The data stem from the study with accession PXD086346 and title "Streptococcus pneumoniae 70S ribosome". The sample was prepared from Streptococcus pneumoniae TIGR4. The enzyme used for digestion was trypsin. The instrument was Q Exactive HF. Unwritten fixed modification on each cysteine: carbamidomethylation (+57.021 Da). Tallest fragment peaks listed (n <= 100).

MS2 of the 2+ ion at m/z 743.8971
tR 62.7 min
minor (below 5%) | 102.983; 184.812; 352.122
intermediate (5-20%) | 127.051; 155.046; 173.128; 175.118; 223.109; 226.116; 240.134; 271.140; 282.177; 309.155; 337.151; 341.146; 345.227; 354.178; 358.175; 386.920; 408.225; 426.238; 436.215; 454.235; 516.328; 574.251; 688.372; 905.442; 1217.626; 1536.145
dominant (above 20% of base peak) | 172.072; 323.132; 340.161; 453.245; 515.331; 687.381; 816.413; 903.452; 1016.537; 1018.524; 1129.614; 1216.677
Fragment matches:
y1+ +R	175.118
y3+ +GL	345.227
y5+ +AV	515.331
y7+ +GD	687.381
y8+ +E	816.413
y9+ +S	903.452
y10+ +I	1016.537
y11+ +I	1129.614
y12+ +S	1216.677
b2+ +GN	172.072
b3+ +V	271.140
b4+ +S	358.175
b2-NH3+	155.046
b4-H2O+	340.161
b4-NH3+	341.146
b5-H2O+	453.245
b5-NH3+	454.235
Candidate: GNVSIISEGDAVGLR, very high, 99%
PTMs: none
Elemental formula: C62H107N19O23
Calculated mass: 1485.7787 Da
Share of listed intensity explained: 72%
Bonds covered: 10 of 14
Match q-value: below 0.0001
From protein: Threonine dehydratase (SP_0454, A0A0H2UNT1)
Neutral mass: 1485.780 Da
Order not shown by the fragments: G1-N2, G9-D10, A11-V12, G13-L14